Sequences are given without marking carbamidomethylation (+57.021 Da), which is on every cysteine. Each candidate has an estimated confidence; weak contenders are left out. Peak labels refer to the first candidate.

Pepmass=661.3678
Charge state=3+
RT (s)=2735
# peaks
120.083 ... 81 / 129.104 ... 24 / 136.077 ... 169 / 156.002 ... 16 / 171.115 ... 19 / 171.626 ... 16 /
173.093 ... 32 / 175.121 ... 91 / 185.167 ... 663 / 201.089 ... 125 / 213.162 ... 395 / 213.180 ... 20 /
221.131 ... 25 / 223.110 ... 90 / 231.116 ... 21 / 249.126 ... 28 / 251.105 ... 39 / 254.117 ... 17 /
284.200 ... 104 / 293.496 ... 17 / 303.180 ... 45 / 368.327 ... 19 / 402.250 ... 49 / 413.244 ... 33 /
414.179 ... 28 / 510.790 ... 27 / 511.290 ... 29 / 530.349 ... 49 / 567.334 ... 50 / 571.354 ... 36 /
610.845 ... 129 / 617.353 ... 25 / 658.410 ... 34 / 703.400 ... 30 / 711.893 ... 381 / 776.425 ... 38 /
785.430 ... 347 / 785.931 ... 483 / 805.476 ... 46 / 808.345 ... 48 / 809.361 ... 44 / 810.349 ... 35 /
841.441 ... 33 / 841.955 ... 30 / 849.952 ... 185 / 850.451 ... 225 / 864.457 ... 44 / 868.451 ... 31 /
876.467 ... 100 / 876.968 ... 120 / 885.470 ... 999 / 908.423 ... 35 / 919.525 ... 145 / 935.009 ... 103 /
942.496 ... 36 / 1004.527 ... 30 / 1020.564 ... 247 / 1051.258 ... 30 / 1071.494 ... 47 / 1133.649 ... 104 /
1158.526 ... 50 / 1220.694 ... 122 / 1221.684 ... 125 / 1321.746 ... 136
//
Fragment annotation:
175.12 → y1+ +R
303.18 → y2+ +Q
402.25 → y3+ +V
530.35 → y4+ +K
658.41 → y5+ +Q
805.48 → y6+ +F
919.53 → y7+ +N
1020.56 → y8+ +T
510.79 → y8++
1133.65 → y9+ +L
567.33 → y9++
1220.69 → y10+ +S
610.85 → y10++
1321.75 → y11+ +T
711.89 → y12++ +T
785.43 → y13++ +F
849.95 → y14++ +E
885.47 → y15++ +A
935.01 → y16++ +V
213.16 → b2+ +LV
284.20 → b3+ +A
413.24 → b4+ +E
776.43 → y13-H2O++
841.44 → y14-NH3++
876.47 → y15-H2O++
876.97 → y15-NH3++
185.17 → a2+
171.12 → int VA
173.09 → int AE-CO
201.09 → int AE
221.13 → int FT-CO
231.12 → int FT-H2O
249.13 → int FT
120.08 → imm. F
511.29 → y8++ isotope
785.93 → y13++ isotope
850.45 → y14++ isotope
Plausible peptides: {"LVAEFTTSLTNFQKVQR": 0.99}
Modified residues: none | Elemental formula: C89H144N24O27 | Intensity explained: 84% | Bonds covered: 16 of 16 | Protein: Syntaxin-7 (STX7, O15400) | Residues: 93-109 | Protein's organism: Homo sapiens | Order not fixed by the main ion series: none

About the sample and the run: The biological material was derived from Homo sapiens. The enzyme used for digestion was trypsin. Fragmentation technique: HCD.